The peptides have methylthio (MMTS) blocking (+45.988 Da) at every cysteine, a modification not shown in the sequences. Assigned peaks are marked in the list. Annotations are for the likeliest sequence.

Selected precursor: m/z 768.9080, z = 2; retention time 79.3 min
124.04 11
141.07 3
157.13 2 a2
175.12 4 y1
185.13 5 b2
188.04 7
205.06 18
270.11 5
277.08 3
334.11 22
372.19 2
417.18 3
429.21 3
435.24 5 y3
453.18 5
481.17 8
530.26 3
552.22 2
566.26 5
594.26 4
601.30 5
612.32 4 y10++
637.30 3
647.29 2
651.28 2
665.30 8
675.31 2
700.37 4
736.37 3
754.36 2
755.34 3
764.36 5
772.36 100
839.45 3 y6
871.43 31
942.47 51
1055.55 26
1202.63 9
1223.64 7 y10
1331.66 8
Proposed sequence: LAEPSSLQYLPYR - 90%
PTMs: none
Calculated mass: 1535.7984 Da
Mass error: +2.0 ppm
Matched intensity: 7%
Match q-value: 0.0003
Source protein: 3-hydroxy-3-methylglutaryl-coenzyme A reductase (Hmgcr, P51639)
Location: 502-514
Observed mass: 1535.801 Da
Order not shown by the fragments: L1-A2, P4-L7, Q8-L10, P11-Y12
Probably mixed in: GM[Oxidation]EFLAVPSSYYR/2 at m/z 768.36, with b2 205.06, b3 334.11, b4 481.17, b5 594.26, b6 665.30, y5 675.31, y6 772.36, y7 871.43, y8 942.47, y9 1055.55, y10 1202.63, y11 1331.66

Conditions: The sample was taken from Rattus norvegicus. Experimental condition: strain: BXH6 recombinant inbred; material: liver; genotype: Tuft1 nonsense mutant. Proteolysis was carried out with trypsin. Spectra were recorded on Orbitrap Exploris 480 using HCD fragmentation.